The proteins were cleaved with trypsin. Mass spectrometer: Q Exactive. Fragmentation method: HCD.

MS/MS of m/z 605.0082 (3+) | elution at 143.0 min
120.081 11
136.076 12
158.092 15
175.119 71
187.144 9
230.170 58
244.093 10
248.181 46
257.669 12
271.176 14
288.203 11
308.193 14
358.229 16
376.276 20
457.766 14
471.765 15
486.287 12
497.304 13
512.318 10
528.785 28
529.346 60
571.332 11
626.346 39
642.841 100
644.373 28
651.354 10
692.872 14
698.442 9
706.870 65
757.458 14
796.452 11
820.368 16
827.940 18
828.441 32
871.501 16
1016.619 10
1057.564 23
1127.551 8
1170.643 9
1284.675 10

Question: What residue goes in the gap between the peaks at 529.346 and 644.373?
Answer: The spacing comes out at 115.027. That corresponds to aspartate (D), residue mass 115.027.

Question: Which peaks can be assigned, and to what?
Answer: {"y1-NH3+": 158.092, "y1+": 175.119, "whole tag": 230.170, "int EN": 244.093, "b3++": 257.669, "y2-NH3+": 271.176, "y2+": 288.203, "b2+": 358.229, "b7++": 471.765, "b3-NH3+": 497.304, "y4-NH3+": 512.318, "b8++": 528.785, "y4+": 529.346, "b4-NH3+": 626.346, "b10++": 642.841, "y5+": 644.373, "b11++": 706.870, "y6+": 757.458, "b6-NH3+": 796.452, "y7+": 871.501, "y9+": 1057.564, "y10+": 1170.643, "b10+": 1284.675}

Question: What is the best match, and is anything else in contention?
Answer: (tmt)-AGRELGENLDQILR (0.99)